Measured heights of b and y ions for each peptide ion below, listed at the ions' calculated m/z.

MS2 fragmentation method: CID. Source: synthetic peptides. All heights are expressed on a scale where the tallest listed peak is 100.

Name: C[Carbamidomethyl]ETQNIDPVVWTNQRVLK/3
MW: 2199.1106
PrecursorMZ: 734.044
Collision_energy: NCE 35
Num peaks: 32
290.0805 10 b2
359.2653 1 y3
379.2376 1 y6++
391.1282 6 b3
429.7614 3 y7++
515.3664 2 y4
519.1868 3 b4
522.8011 6 y8++
572.3353 6 y9++
621.8695 2 y10++
633.2297 4 b5
643.4250 3 y5
670.3959 51 y11++
727.9094 28 y12++
746.3138 2 b6
757.4679 2 y6
784.4514 25 y13++
841.4728 48 y14++
858.5156 3 y7
861.3407 4 b7
905.5021 25 y15++
921.4336 1 b15++
956.0260 100 y16++
958.3935 2 b8
970.9678 3 b16++
1020.5472 5 y17++
1027.5099 3 b17++
1044.5948 4 y8
1057.4619 2 b9
1143.6633 2 y9
1242.7317 2 y10
1339.7844 3 y11

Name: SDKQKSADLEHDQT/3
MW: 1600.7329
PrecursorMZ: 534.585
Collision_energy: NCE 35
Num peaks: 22
203.0663 3 b2
230.1135 6 b4++
248.1241 6 y2
294.1610 3 b5++
337.6770 6 b6++
363.1510 3 y3
373.1956 6 b7++
430.7090 22 b8++
459.2198 8 b4
487.2511 8 b9++
500.2100 6 y4
508.2200 44 y9++
551.7724 3 b10++
587.3148 8 b5
620.3018 28 b11++
629.2526 8 y5
636.2968 6 y11++
677.8153 100 b12++
700.3442 17 y12++
742.3366 97 y6
857.3635 6 y7
860.4108 3 b8

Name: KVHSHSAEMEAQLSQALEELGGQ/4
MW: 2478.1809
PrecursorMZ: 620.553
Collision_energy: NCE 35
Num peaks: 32
204.0979 3 y2
261.1194 9 y3
374.2034 9 y4
445.8752 3 b12+++
483.5699 10 b13+++
503.2460 9 y5
504.2400 3 b9++
512.5806 20 b14+++
555.2667 14 b15+++
568.7613 2 b10++
578.9458 100 b16+++
604.2798 3 b11++
632.2886 14 y6
659.6547 25 b18+++
668.3091 17 b12++
702.6689 33 b19+++
724.8512 9 b13++
740.3635 20 b20+++
745.3727 19 y7
747.3896 3 b7
759.3707 70 b21+++
768.3672 9 b14++
778.3779 14 b22+++
784.3693 1 y22+++
816.4098 10 y8
832.3965 14 b15++
867.9150 35 b16++
924.4571 6 b17++
944.4683 5 y9
988.9784 3 b18++
1031.5004 2 y10
1053.4996 13 b19++

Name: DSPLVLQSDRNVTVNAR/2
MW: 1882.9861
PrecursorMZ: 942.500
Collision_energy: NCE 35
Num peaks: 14
413.2031 1 b4
465.2674 6 y8++
512.2715 2 b5
560.3151 2 y5
753.4141 1 b7
773.4265 5 y7
840.4462 2 b8
841.4708 4 y15++
884.9869 100 y16++
929.5275 8 y8
1225.6172 2 b11
1324.6855 2 b12
1524.8016 2 b14
1709.8817 2 b16

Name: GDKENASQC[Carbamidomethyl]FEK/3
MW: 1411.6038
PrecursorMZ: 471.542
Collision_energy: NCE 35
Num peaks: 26
147.1128 10 y1
173.0557 5 b2
276.1554 10 y2
292.1309 12 y4++
301.1506 3 b3
308.1403 22 b6++
351.6563 59 b7++
356.1602 24 y5++
399.6762 81 y6++
415.6856 36 b8++
423.2238 20 y3
430.1932 5 b4
435.1947 27 y7++
492.2162 3 y8++
495.7009 10 b9++
544.2361 12 b5
556.7375 3 y9++
569.2351 7 b10++
583.2545 80 y4
615.2733 42 b6
620.7850 29 y10++
633.7564 46 b11++
702.3053 10 b7
711.3130 100 y5
798.3451 44 y6
830.3639 5 b8

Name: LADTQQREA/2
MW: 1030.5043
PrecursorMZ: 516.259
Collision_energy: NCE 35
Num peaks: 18
185.1284 15 b2
300.1554 20 b3
316.1616 2 y5++
366.6854 14 y6++
375.1987 38 y3
401.2031 16 b4
407.2143 7 b7++
424.1989 8 y7++
459.7174 12 y8++
471.7356 100 b8++
503.2572 70 y4
529.2617 22 b5
631.3158 26 y5
657.3203 10 b6
732.3635 28 y6
813.4213 18 b7
847.3904 78 y7
918.4276 18 y8

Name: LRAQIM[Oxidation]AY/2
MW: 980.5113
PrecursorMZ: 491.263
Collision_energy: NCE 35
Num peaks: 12
182.0812 38 y1
253.1183 47 y2
270.1924 8 b2
341.2296 2 b3
365.2074 12 b6++
400.1537 100 y3
469.2881 39 b4
513.2377 12 y4
582.3722 38 b5
712.3334 13 y6
729.4076 69 b6
800.4447 67 b7

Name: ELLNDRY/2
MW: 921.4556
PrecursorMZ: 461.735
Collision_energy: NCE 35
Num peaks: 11
182.0812 23 y1
243.1339 11 b2
338.1823 60 y2
340.6718 60 y5++
356.2180 6 b3
371.1981 4 b6++
397.2138 2 y6++
453.2092 82 y3
567.2521 100 y4
680.3362 29 y5
741.3890 9 b6

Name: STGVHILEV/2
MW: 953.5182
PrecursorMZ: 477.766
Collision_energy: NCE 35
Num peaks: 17
189.0870 11 b2
246.1084 1 b3
247.1288 14 y2
345.1768 4 b4
354.7056 2 b7++
355.2158 1 y6++
360.2129 7 y3
383.7265 3 y7++
419.2269 62 b8++
434.2504 5 y8++
482.2358 1 b5
595.3198 9 b6
610.3559 6 y5
708.4039 64 b7
709.4243 25 y6
766.4457 35 y7
837.4465 100 b8

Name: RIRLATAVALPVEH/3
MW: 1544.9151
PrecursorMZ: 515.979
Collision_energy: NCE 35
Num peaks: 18
156.0768 11 y1
213.6504 1 b3++
285.1194 5 y2
297.6659 1 y5++
384.1878 1 y3
391.7534 1 b7++
441.2876 4 b8++
468.7611 1 y9++
476.8062 10 b9++
481.2405 7 y4
504.2797 2 y10++
533.3482 27 b10++
581.8746 11 b11++
631.4088 53 b12++
665.3617 2 y6
695.9301 100 b13++
782.4995 1 b7
1065.6891 1 b10

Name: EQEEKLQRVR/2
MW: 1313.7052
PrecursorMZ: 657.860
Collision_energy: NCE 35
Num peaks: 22
274.1874 24 y2
322.6479 1 b5++
336.2192 5 y5++
379.1900 1 b6++
387.1510 9 b3
400.2667 100 y6++
430.2885 14 y3
443.2193 4 b7++
464.7880 74 y7++
516.1936 10 b4
529.3093 19 y8++
558.3470 20 y4
570.8040 16 b9++
593.3386 86 y9++
644.2886 3 b5
671.4311 14 y5
757.3727 12 b6
799.5261 28 y6
885.4312 6 b7
928.5687 6 y7
1041.5323 16 b8
1140.6007 36 b9

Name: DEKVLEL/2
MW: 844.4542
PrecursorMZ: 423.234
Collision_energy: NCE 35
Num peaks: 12
132.1019 22 y1
245.0768 27 b2
261.1445 14 y2
293.1658 1 b5++
357.6871 22 b6++
373.1718 4 b3
374.2286 9 y3
472.2402 9 b4
473.2970 8 y4
585.3243 39 b5
601.3920 46 y5
714.3668 100 b6

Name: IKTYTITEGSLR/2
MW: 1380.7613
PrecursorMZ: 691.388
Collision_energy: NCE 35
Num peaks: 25
242.1863 17 b2
288.2030 3 y2
343.2340 8 b3
375.2350 4 y3
411.2420 3 b7++
432.2565 24 y4
475.7633 2 b8++
504.2740 6 b9++
506.2973 9 b4
520.2745 2 y9++
561.2991 7 y5
570.7984 3 y10++
607.3450 11 b5
634.8459 25 y11++
662.3468 53 y6
720.4291 18 b6
775.4308 25 y7
821.4767 4 b7
876.4785 44 y8
950.5193 15 b8
1007.5408 2 b9
1039.5419 36 y9
1094.5729 2 b10
1140.5895 100 y10
1207.6569 5 b11

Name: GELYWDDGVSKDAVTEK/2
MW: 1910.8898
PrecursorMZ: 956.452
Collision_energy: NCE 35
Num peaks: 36
300.1554 5 b3
377.2031 20 y3
463.2187 10 b4
476.2715 10 y4
517.2798 5 y10++
547.3086 25 y5
649.2980 15 b5
662.3356 20 y6
683.3015 5 b12++
718.8201 5 b13++
725.3464 30 y13++
764.3250 15 b6
768.3542 15 b14++
790.4305 20 y7
806.8781 40 y14++
818.8781 5 b15++
863.4202 90 y15++
877.4625 60 y8
879.3519 40 b7
883.3994 20 b16++
927.9415 45 y16++
936.3734 35 b8
976.5309 5 y9
1033.5524 100 y10
1035.4418 15 b9
1122.4739 15 b10
1148.5793 65 y11
1250.5688 10 b11
1263.6063 55 y12
1365.5957 40 b12
1436.6328 10 b13
1449.6857 40 y13
1535.7013 50 b14
1612.7489 5 y14
1636.7489 10 b15
1765.7915 15 b16